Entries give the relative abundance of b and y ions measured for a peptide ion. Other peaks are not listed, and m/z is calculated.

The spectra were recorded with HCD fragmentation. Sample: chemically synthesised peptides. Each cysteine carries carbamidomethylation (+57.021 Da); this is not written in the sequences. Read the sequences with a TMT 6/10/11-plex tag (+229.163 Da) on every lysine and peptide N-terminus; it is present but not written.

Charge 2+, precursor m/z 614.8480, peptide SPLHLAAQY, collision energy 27
#1 182.081 | 2.0 (y1)
#2 310.140 | 14.0 (y2)
#3 317.202 | 5.0 (b1)
#4 332.703 | 65.0 (b4^2)
#5 381.177 | 4.0 (y3)
#6 389.245 | 63.0 (b5^2)
#7 424.763 | 100.0 (b6^2)
#8 452.214 | 3.0 (y4)
#9 460.282 | 87.0 (b7^2)
#10 524.311 | 86.0 (b8^2)
#11 527.339 | 27.0 (b3)
#12 565.298 | 3.0 (y5)
#13 664.398 | 35.0 (b4)
#14 702.357 | 4.0 (y6)
#15 777.482 | 28.0 (b5)
#16 848.519 | 28.0 (b6)
#17 912.494 | 1.0 (y8)
#18 919.556 | 30.0 (b7)

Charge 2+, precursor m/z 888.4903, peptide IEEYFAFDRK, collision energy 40
#1 343.254 | 73.0 (b1)
#2 376.276 | 100.0 (y1)
#3 472.297 | 65.0 (b2)
#4 532.377 | 100.0 (y2)
#5 588.324 | 8.0 (y7^2)
#6 601.339 | 75.0 (b3)
#7 647.404 | 11.0 (y3)
#8 700.856 | 6.0 (b9^2)
#9 764.403 | 56.0 (b4)
#10 794.472 | 8.0 (y4)
#11 865.509 | 13.0 (y5)
#12 911.471 | 42.0 (b5)
#13 982.508 | 38.0 (b6)
#14 1012.578 | 20.0 (y6)
#15 1129.577 | 11.0 (b7)
#16 1175.641 | 33.0 (y7)
#17 1244.604 | 39.0 (b8)
#18 1304.684 | 20.0 (y8)
#19 1400.705 | 4.0 (b9)
#20 1433.726 | 27.0 (y9)

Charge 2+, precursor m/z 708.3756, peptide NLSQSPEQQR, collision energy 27
#1 175.119 | 62.0 (y1)
#2 303.178 | 14.0 (y2)
#3 344.213 | 60.0 (b1)
#4 431.236 | 87.0 (y3)
#5 457.297 | 74.0 (b2)
#6 544.329 | 35.0 (b3)
#7 657.331 | 45.0 (y5)
#8 672.388 | 48.0 (b4)
#9 744.363 | 45.0 (y6)
#10 759.420 | 100.0 (b5)
#11 872.422 | 27.0 (y7)
#12 959.454 | 57.0 (y8)
#13 985.515 | 55.0 (b7)
#14 1072.538 | 28.0 (y9)
#15 1113.574 | 19.0 (b8)
#16 1241.632 | 21.0 (b9)

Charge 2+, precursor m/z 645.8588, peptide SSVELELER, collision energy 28
#1 175.119 | 81.0 (y1)
#2 317.202 | 11.0 (b1)
#3 404.234 | 10.0 (b2)
#4 417.246 | 47.0 (y3)
#5 503.303 | 13.0 (b3)
#6 632.345 | 64.0 (b4)
#7 659.372 | 43.0 (y5)
#8 745.429 | 24.0 (b5)
#9 788.415 | 11.0 (y6)
#10 874.472 | 100.0 (b6)
#11 887.483 | 9.0 (y7)
#12 974.515 | 25.0 (y8)
#13 987.556 | 38.0 (b7)
#14 1116.599 | 68.0 (b8)

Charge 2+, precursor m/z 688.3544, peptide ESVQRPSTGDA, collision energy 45
#1 205.082 | 21.0 (y2)
#2 262.103 | 6.0 (y3)
#3 359.213 | 62.0 (b1)
#4 363.151 | 12.0 (y4)
#5 415.240 | 12.0 (b5^2)
#6 446.245 | 100.0 (b2)
#7 450.183 | 4.0 (y5)
#8 545.313 | 95.0 (b3)
#9 547.236 | 33.0 (y6)
#10 586.317 | 3.0 (b9^2)
#11 643.831 | 14.0 (b10^2)
#12 673.372 | 48.0 (b4)
#13 703.337 | 4.0 (y7)
#14 831.396 | 4.0 (y8)
#15 930.464 | 5.0 (y9)
#16 1017.496 | 15.0 (y10)

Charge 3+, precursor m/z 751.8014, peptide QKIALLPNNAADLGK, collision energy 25
#1 358.247 | 2.0 (b2^2)
#2 376.276 | 3.0 (y1)
#3 414.789 | 2.0 (b3^2)
#4 433.297 | 21.0 (y2)
#5 450.308 | 7.0 (b4^2)
#6 506.850 | 21.0 (b5^2)
#7 546.381 | 15.0 (y3)
#8 563.392 | 100.0 (b6^2)
#9 564.814 | 43.0 (y9^2)
#10 611.918 | 2.0 (b7^2)
#11 621.356 | 7.0 (y10^2)
#12 661.408 | 18.0 (y4)
#13 668.939 | 7.0 (b8^2)
#14 725.961 | 15.0 (b9^2)
#15 732.445 | 23.0 (y5)
#16 761.479 | 31.0 (b10^2)
#17 796.998 | 19.0 (b11^2)
#18 803.482 | 7.0 (y6)
#19 854.512 | 24.0 (b12^2)
#20 899.608 | 2.0 (b4)
#21 911.054 | 16.0 (b13^2)
#22 917.525 | 5.0 (y7)
#23 939.564 | 2.0 (b14^2)
#24 948.588 | 1.0 (y14^2)
#25 1012.692 | 7.0 (b5)
#26 1031.568 | 4.0 (y8)
#27 1125.776 | 32.0 (b6)
#28 1128.621 | 45.0 (y9)
#29 1241.705 | 4.0 (y10)
#30 1354.789 | 2.0 (y11)

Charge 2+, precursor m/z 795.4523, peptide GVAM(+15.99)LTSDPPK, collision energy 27
#1 287.192 | 1.0 (b1)
#2 376.276 | 18.0 (y1)
#3 386.260 | 4.0 (b2)
#4 457.297 | 3.0 (b3)
#5 473.328 | 4.0 (y2)
#6 570.381 | 100.0 (y3)
#7 604.333 | 2.0 (b4)
#8 717.417 | 2.0 (b5)
#9 772.440 | 1.0 (y5)
#10 818.464 | 1.0 (b6)
#11 1020.523 | 26.0 (b8)

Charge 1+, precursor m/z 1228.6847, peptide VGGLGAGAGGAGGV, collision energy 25
#1 329.239 | 29.0 (b1)
#2 386.260 | 13.0 (b2)
#3 417.209 | 8.0 (y6)
#4 443.282 | 12.0 (b3)
#5 488.246 | 4.0 (y7)
#6 545.268 | 13.0 (y8)
#7 556.366 | 72.0 (b4)
#8 613.387 | 35.0 (b5)
#9 616.305 | 9.0 (y9)
#10 673.326 | 22.0 (y10)
#11 684.424 | 90.0 (b6)
#12 741.446 | 37.0 (b7)
#13 786.410 | 9.0 (y11)
#14 812.483 | 100.0 (b8)
#15 843.432 | 12.0 (y12)
#16 869.504 | 43.0 (b9)
#17 900.453 | 72.0 (y13)
#18 926.526 | 40.0 (b10)
#19 997.563 | 95.0 (b11)
#20 1054.584 | 40.0 (b12)
#21 1111.606 | 35.0 (b13)

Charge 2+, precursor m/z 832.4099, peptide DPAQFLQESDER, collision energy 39
#1 175.119 | 50.0 (y1)
#2 304.162 | 100.0 (y2)
#3 345.197 | 85.0 (b1)
#4 419.188 | 3.0 (y3)
#5 442.250 | 13.0 (b2)
#6 506.221 | 9.0 (y4)
#7 513.287 | 19.0 (b3)
#8 635.263 | 3.0 (y5)
#9 641.346 | 44.0 (b4)
#10 763.322 | 4.0 (y6)
#11 788.414 | 20.0 (b5)
#12 876.406 | 6.0 (y7)
#13 901.498 | 6.0 (b6)
#14 1023.474 | 5.0 (y8)
#15 1029.557 | 2.0 (b7)
#16 1151.533 | 3.0 (y9)
#17 1222.570 | 3.0 (y10)
#18 1319.623 | 36.0 (y11)
#19 1360.658 | 1.0 (b10)

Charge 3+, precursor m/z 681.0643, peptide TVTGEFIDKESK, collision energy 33
#1 331.218 | 12.5 (b1)
#2 376.276 | 12.5 (y1)
#3 430.286 | 12.5 (b2)
#4 463.308 | 12.5 (y2)
#5 475.308 | 100.0 (y4^2)
#6 531.334 | 6.2 (b3)
#7 532.821 | 6.2 (y5^2)
#8 589.363 | 6.2 (y6^2)
#9 592.350 | 6.2 (y3)
#10 662.897 | 12.5 (y7^2)
#11 717.398 | 12.5 (b5)
#12 725.421 | 6.2 (b9^2)
#13 755.930 | 12.5 (y9^2)
#14 789.943 | 12.5 (b10^2)
#15 806.453 | 31.2 (y10^2)
#16 855.988 | 25.0 (y11^2)
#17 864.466 | 12.5 (b6)
#18 1092.578 | 37.5 (b8)